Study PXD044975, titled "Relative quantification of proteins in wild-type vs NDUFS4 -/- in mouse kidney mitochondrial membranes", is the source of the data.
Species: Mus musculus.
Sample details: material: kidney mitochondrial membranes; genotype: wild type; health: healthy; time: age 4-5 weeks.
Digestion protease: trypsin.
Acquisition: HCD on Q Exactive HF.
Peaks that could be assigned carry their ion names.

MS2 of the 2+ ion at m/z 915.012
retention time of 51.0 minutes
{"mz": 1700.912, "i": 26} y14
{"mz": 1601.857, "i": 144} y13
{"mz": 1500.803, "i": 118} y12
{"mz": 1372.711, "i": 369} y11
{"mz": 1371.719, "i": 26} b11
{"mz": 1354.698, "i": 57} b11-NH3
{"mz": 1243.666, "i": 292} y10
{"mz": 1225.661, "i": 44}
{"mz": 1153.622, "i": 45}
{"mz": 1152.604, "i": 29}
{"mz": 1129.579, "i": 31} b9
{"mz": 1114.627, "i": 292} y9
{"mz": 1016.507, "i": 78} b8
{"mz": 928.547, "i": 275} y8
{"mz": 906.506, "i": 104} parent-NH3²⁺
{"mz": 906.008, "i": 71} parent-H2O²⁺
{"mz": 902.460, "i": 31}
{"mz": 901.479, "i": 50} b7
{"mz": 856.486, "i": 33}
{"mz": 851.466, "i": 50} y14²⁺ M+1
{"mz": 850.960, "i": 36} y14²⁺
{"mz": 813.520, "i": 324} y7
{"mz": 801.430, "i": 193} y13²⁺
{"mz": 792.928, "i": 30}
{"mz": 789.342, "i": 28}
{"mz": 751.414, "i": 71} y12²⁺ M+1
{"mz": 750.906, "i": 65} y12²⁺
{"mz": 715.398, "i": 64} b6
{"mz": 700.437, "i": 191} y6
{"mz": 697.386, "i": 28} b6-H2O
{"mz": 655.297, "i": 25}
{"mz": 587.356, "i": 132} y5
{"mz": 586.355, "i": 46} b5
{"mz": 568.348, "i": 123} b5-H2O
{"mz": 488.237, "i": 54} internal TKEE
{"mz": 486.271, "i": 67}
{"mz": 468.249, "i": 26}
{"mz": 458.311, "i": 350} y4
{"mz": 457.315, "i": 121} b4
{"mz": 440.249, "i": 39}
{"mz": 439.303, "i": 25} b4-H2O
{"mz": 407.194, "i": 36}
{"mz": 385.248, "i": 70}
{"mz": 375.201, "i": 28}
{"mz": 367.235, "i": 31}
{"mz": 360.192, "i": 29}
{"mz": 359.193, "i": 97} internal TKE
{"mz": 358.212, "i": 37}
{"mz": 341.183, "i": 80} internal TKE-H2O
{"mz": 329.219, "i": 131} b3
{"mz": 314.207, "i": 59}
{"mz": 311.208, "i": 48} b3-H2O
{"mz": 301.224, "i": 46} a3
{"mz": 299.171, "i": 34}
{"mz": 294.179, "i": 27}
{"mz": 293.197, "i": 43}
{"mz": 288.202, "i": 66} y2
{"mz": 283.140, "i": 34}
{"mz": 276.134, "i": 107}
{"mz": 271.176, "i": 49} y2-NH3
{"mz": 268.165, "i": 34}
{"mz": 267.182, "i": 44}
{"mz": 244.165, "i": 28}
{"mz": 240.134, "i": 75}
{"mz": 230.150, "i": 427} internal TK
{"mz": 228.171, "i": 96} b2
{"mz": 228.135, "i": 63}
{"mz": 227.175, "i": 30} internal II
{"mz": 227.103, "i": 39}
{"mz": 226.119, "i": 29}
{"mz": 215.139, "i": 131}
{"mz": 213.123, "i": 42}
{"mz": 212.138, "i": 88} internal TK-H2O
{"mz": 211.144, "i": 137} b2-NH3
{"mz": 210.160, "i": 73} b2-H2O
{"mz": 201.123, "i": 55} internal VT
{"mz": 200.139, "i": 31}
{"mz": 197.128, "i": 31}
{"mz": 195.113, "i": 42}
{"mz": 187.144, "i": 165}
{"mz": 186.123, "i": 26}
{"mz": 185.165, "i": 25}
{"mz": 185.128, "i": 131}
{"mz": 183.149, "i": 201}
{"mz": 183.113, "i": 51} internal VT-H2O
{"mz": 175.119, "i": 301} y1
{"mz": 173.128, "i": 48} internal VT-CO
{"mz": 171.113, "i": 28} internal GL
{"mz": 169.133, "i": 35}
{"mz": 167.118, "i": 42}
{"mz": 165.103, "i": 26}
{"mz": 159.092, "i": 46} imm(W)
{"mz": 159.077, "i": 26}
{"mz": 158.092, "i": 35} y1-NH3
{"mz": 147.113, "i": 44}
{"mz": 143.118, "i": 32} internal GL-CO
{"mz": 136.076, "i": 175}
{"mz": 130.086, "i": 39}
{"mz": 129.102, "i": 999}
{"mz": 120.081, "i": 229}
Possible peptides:
  KVTKEEWDIIEGLIR (0.99)
PTMs: none; Molecular formula: C83H137N21O25; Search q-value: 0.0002; From protein: 2,4-dienoyl-CoA reductase [(3E)-enoyl-CoA-producing], mitochondrial (Decr1, Q9CQ62); Position in protein: 316-330; Organism: Mus musculus; Measured neutral mass: 1828.009 Da; Order not fixed by the main ion series: G12-L13